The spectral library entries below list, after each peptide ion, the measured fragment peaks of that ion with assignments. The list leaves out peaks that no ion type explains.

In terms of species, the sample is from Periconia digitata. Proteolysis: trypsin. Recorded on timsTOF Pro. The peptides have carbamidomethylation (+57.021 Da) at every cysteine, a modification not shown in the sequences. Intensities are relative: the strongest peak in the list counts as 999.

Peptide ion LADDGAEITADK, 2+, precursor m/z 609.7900
333.174 51 y3
359.120 36 ADDG internal
415.183 36 b4
434.219 85 y4
472.200 34 b5
525.225 20 b6-H2O
543.240 52 b6
547.304 105 y5
601.274 27 prec-NH3 2+
658.341 12 y6-H2O
672.285 32 b7
676.346 262 y6
747.378 108 y7
804.404 331 y8
886.408 14 b9
919.430 399 y9
1034.455 999 y10
1105.494 408 y11
1218.570 694 prec
Est. probability: 99%

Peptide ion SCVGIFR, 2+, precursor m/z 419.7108
305.157 33 y2-NH3
322.187 20 y2
376.199 30 y6 2+
404.157 14 b4
435.267 52 y3
475.268 39 y4-NH3
492.286 679 y4
574.332 18 y5-NH3
591.354 999 y5
751.385 122 y6
Est. probability: 99%